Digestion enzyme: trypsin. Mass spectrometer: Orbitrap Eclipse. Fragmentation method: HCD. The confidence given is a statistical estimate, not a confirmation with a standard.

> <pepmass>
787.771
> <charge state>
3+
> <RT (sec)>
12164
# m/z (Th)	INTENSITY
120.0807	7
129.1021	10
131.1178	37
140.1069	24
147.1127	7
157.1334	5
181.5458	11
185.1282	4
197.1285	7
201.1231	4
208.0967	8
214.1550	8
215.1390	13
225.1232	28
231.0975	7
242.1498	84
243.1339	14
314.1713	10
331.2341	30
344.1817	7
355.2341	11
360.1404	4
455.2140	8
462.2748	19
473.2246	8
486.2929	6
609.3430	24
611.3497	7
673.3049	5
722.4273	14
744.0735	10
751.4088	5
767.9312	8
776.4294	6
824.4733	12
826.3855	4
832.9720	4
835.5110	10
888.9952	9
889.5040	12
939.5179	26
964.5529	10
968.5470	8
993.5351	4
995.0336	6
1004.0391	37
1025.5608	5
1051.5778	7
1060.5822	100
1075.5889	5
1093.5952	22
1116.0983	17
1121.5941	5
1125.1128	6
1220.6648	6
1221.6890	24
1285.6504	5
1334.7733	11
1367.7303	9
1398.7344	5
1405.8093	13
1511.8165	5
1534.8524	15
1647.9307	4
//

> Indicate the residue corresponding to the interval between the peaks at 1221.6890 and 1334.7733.
The interval measures 113.0843 and matches leucine or isoleucine (L/I), residue mass 113.0841.

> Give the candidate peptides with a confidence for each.
LQLETEIEALKEELLFMK[Propionyl]K
Estimated confidence: high

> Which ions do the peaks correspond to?
120.0807 imm. F, 129.1021 y1-H2O, 147.1127 y1, 157.1334 internal AL-CO, 185.1282 internal AL, 214.1550 a2, 215.1390 internal LE-CO, 225.1232 b2-NH3, 231.0975 internal ET, 242.1498 b2, 243.1339 internal LE, 314.1713 internal IEA, 331.2341 y2, 344.1817 internal LET, 355.2341 b3, 360.1404 internal ETE, 462.2748 y3, 473.2246 internal LETE, 609.3430 y4, 611.3497 y9^2+, 722.4273 y5, 767.9312 y12^2+, 824.4733 y13^2+, 835.5110 y6, 888.9952 y14^2+, 889.5040 y14^2+ isotope, 939.5179 y15^2+, 964.5529 y7, 995.0336 y16-H2O^2+, 1004.0391 y16^2+, 1051.5778 y17-H2O^2+, 1060.5822 y17^2+, 1075.5889 y8-H2O, 1093.5952 y8, 1116.0983 y18-NH3^2+, 1221.6890 y9, 1334.7733 y10, 1405.8093 y11, 1534.8524 y12, 1647.9307 y13

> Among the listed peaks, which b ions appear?
b2 and b3.

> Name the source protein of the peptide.
Keratin, type I cytoskeletal 18 (KRT18, P05783, Homo sapiens), residues 197 to 215.

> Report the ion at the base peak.
That peak, m/z 1060.5822, is y17^2+: the last 17 residues (LETEIEALKEELLFMKK), charge 2+.